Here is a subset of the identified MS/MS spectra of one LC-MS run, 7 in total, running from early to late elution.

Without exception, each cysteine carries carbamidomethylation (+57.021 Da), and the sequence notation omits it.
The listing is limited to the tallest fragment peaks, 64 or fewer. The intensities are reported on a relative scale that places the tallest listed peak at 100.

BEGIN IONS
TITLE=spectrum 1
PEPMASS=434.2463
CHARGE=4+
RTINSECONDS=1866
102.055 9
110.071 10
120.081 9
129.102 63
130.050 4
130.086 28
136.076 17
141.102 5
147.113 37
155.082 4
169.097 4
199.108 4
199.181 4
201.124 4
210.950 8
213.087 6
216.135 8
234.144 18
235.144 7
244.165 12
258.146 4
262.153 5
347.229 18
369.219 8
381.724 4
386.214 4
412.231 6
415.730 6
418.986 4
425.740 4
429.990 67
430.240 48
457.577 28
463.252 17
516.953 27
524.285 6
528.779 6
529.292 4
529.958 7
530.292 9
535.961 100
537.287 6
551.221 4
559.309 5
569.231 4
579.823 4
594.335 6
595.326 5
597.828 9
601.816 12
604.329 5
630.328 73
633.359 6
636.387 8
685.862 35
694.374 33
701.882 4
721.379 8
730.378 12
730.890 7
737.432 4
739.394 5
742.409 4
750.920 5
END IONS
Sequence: KGPTRPPRPSTPDLSK (90%)
Peak labels:
535.961  y15^3
429.990  precursor-NH3^4
129.102  y1-H2O
430.240  precursor-NH3^4 M+1
147.113  y1
685.862  b13-NH3^2
694.374  b13^2
130.086  y1-NH3
516.953  y14^3
234.144  y2
347.229  y3
463.252  b13^3
597.828  y11^2
530.292  b15^3 M+1
216.135  y2-H2O
529.958  b15^3
213.087  int(PD)
412.231  int(GPTR)
559.309  y5
750.920  b14^2
262.153  b5-NH3^2
201.124  int(LS)
199.108  int(PT)
169.097  b2-NH3
579.823  b11-NH3^2
155.082  int(GP)
742.409  b14-NH3^2

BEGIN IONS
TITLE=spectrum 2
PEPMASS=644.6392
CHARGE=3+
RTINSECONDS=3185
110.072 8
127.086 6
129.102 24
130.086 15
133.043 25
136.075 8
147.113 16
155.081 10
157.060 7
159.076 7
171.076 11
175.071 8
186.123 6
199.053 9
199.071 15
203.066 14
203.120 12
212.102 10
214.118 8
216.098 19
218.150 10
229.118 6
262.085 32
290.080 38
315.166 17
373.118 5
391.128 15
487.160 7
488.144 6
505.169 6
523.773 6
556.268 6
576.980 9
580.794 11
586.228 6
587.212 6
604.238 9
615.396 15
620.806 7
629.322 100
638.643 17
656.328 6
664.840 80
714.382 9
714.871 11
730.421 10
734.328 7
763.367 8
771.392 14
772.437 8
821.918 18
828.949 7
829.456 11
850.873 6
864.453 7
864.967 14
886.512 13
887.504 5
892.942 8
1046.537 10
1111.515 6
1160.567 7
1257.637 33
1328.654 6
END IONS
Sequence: CETNVAPNCGVDARGIAK (99%)
Peak labels:
629.322  y12^2
664.840  y13^2
290.080  b2
1257.637  y12
262.085  a2
133.043  a1
129.102  y1-H2O
216.098  int(TN)
821.918  y16^2
315.166  int(TNV)
147.113  y1
130.086  y1-NH3
615.396  y6
391.128  b3
771.392  y15^2
886.512  y9
580.794  y11^2
730.421  y7
218.150  y2
1046.537  y10
212.102  int(PN)
604.238  b5
214.118  int(NV)
487.160  b4-H2O
620.806  y12-NH3^2
488.144  b4-NH3
505.169  b4
587.212  b5-NH3
186.123  int(NV-CO)
656.328  y13-NH3^2
523.773  y10^2
586.228  b5-H2O
373.118  b3-H2O

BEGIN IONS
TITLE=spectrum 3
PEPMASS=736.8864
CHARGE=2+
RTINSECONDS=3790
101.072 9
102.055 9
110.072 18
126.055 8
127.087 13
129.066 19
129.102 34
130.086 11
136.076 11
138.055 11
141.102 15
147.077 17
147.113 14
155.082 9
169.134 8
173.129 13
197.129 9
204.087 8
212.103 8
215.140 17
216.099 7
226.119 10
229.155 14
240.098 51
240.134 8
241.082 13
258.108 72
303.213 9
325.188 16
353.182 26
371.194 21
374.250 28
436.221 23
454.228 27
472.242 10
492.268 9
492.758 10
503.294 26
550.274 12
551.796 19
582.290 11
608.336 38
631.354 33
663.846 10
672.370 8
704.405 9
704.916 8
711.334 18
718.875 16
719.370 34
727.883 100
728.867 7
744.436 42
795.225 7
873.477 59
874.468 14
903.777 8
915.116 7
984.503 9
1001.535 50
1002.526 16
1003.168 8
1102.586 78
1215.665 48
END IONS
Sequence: EQLTQELQEARK (99%)
Peak labels:
727.883  precursor-H2O^2
1102.586  y9
258.108  b2
873.477  y7
240.098  b2-H2O
1001.535  y8
1215.665  y10
744.436  y6
608.336  y10^2
129.102  y1-H2O
631.354  y5
374.250  y3
454.228  b4-H2O
353.182  b3-H2O
503.294  y4
371.194  b3
551.796  y9^2
711.334  b6-H2O
215.140  int(LT)
147.113  y1
241.082  b2-NH3
582.290  b5-H2O
130.086  y1-NH3
663.846  b11^2
472.242  b4
492.758  y8-NH3^2
102.055  a1
197.129  int(LT-H2O)
303.213  y2
101.072  Imm-Q
984.503  y8-NH3
492.268  y8-H2O^2
672.370  y11^2

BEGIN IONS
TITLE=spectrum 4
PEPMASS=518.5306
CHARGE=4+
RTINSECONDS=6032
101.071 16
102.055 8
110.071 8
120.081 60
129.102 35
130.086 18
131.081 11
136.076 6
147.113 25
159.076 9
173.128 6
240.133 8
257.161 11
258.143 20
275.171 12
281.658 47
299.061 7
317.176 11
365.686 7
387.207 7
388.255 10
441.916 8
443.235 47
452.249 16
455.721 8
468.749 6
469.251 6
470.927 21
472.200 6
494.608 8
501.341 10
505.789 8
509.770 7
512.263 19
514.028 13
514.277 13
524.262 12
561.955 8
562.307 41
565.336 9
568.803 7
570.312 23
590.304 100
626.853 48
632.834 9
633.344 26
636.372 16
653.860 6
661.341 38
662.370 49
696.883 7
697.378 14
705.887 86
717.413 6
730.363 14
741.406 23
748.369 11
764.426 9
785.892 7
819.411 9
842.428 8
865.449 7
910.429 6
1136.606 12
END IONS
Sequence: TRAGGFASALERHSELLQK (99%)
Peak labels:
590.304  b6
705.887  y12^2
120.081  Imm-F
662.370  y11^2
626.853  y10^2
443.235  b5
562.307  a6
661.341  b7
129.102  y1-H2O
633.344  a7
147.113  y1
570.312  y9^2
741.406  y13^2
470.927  y12^3
258.143  y2-NH3
130.086  y1-NH3
101.071  Imm-Q
730.363  b8-H2O
697.378  y12-NH3^2
514.277  precursor-NH3^4
514.028  precursor-H2O^4
275.171  y2
524.262  b15^3
257.161  y2-H2O
748.369  b8
131.081  int(AS-CO)
501.341  y4
388.255  y3
819.411  b9
159.076  int(AS)
561.955  b16^3
110.071  Imm-H
494.608  y13^3
441.916  y11^3
505.789  y8^2
102.055  Imm-E
842.428  b16^2
785.892  b15^2
365.686  b8-H2O^2
696.883  y12-H2O^2
717.413  y6
653.860  y11-NH3^2

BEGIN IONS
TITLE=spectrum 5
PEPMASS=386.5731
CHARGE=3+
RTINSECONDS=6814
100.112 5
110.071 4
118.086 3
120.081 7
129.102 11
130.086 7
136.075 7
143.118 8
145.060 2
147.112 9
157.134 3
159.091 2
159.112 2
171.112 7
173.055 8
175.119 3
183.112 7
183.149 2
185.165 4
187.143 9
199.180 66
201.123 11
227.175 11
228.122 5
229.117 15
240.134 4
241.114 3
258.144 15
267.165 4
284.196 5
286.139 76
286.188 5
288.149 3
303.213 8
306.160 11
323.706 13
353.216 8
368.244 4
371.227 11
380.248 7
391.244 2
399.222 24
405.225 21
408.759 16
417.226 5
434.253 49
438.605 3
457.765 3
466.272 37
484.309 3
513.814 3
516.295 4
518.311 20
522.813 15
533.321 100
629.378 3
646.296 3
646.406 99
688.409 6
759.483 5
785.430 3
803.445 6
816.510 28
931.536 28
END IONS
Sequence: IIDGLLVMRK (99%)
Peak labels:
533.321  y4
646.406  y5
286.139  int(IDG)
199.180  a2
434.253  y3
466.272  y8^2
816.510  y7
931.536  y8
399.222  b4
408.759  y7^2
522.813  y9^2
229.117  int(ID)
323.706  y5^2
201.123  int(ID-CO)
227.175  b2
371.227  a4
129.102  y1-H2O
147.112  y1
143.118  int(GL-CO)
173.055  int(DG)
303.213  y2
380.248  y6^2
130.086  y1-NH3
171.112  int(GL)
417.226  y3-NH3
759.483  y6
284.196  int(GLL)
286.188  y2-NH3
267.165  y4^2
516.295  y4-NH3
629.378  y5-NH3
288.149  int(MR)
145.060  int(DG-CO)

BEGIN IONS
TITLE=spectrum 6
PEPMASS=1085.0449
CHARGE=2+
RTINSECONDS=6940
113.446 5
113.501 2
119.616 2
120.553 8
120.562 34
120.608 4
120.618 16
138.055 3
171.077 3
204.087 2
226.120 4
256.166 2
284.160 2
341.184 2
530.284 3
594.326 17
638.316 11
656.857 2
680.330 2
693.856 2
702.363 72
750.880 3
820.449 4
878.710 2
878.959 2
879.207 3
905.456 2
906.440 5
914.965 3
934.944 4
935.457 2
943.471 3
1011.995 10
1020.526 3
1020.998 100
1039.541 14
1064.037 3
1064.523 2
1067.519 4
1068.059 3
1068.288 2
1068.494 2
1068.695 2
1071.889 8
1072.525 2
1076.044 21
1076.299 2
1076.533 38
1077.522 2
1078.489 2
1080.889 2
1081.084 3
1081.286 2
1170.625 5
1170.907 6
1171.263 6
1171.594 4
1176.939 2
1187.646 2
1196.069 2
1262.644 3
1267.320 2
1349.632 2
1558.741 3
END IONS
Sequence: [Acetyl]-AGLGPGVGDSEGGPRPLFCRK (90%)
Peak labels:
702.363  y12^2
1076.533  precursor-NH3^2
1076.044  precursor-H2O^2
594.326  b7
1011.995  b20^2
1170.625  y10-NH3
906.440  y17-NH3^2
820.449  y6
943.471  y18^2
914.965  y17^2
171.077  b2
1558.741  y14-NH3
750.880  y13-H2O^2
693.856  y12-NH3^2
341.184  b4
284.160  b3
1078.489  b13-H2O
1187.646  y10
256.166  a3

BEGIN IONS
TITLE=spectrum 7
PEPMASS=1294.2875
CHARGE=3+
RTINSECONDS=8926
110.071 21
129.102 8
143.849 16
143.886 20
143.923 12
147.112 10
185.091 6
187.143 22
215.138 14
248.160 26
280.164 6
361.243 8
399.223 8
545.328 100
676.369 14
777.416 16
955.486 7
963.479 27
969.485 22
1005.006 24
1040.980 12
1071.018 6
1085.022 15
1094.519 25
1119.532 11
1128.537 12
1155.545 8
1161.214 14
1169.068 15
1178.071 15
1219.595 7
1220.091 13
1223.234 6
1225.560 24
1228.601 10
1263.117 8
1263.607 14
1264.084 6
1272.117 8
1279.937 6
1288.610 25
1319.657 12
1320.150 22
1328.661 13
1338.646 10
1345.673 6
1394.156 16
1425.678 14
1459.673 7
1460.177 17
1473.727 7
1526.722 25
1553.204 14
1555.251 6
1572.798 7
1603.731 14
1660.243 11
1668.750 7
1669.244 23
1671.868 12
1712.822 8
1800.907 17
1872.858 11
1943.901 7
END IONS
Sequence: TLADAEGDVFRGLQVVEHACSVTSLMMGETMPSITK (99%)
Peak labels:
545.328  y5
963.479  y9
248.160  y2
1094.519  y10
1526.722  y14
1288.610  precursor-NH3^3
1225.560  y11
1005.006  b19^2
187.143  a2
1320.150  b25-NH3^2
969.485  b18^2
110.071  Imm-H
1800.907  b17
777.416  y7
1085.022  b20^2
1169.068  b22-H2O^2
1178.071  b22^2
676.369  y6
215.138  b2
1425.678  y13
1263.607  b24-NH3^2
1220.091  b23-NH3^2
1328.661  b25^2
1671.868  b16
1128.537  b21^2
1040.980  y19^2
1319.657  b25-H2O^2
1119.532  b21-H2O^2
1872.858  y17
1660.243  b31-NH3^2
1338.646  y12
1228.601  b23^2
147.112  y1
129.102  y1-H2O
361.243  y3
1272.117  b24^2
1712.822  y16
399.223  int(PSIT)
1572.798  b15
1943.901  y18
1219.595  b23-H2O^2
1473.727  b14
1345.673  b13
185.091  int(PS)

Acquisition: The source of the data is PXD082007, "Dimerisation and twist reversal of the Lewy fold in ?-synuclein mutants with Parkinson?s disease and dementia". The sample under study is from Homo sapiens. Sample details: material: brain; extract: sarkosyl-insoluble fraction; method: label-free LC-MS/MS, Q Exactive Plus. The proteins had been digested by trypsin. Fragmentation by HCD.